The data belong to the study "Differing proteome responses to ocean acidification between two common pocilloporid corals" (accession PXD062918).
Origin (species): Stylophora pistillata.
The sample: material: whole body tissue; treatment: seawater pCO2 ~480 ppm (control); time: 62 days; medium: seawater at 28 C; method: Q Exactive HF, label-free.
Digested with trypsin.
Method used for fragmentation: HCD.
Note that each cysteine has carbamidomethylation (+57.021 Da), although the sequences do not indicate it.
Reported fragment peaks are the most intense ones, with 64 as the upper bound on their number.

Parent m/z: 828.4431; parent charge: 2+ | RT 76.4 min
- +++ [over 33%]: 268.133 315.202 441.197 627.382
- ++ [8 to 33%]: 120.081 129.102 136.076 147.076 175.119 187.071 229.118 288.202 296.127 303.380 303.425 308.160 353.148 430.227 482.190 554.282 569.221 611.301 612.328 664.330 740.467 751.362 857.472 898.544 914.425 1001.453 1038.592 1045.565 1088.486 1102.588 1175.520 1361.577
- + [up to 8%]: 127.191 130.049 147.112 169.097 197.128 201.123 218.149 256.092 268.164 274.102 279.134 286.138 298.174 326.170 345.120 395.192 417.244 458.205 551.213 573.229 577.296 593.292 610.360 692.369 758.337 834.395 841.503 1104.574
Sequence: (-17.03)-QTIDLGM(+15.99)GTIPLEIR
Confidence: probable, 90%
Modifications: cyclisation to pyroglutamate on the N-terminus and oxidation on M7
Mass error: +7.0 ppm
Explained intensity: 41%
Bond coverage: 10 of 14
Measured neutral mass: 1654.872 Da
Fragment ions: 175.12 [y1]; 286.14 [internal DLG]; 288.20 [y2]; 298.17 [a3]; 308.16 [b3-H2O]; 326.17 [b3]; 417.24 [y3]; 441.20 [b4]; 554.28 [b5]; 593.29 [b6-H2O]; 610.36 [y5-NH3]; 611.30 [b6]; 627.38 [y5]; 740.47 [y6]; 751.36 [b8-CH4SO]; 758.34 [b7]; 1038.59 [y10-CH4SO]; 1045.57 [y9]; 1102.59 [y10]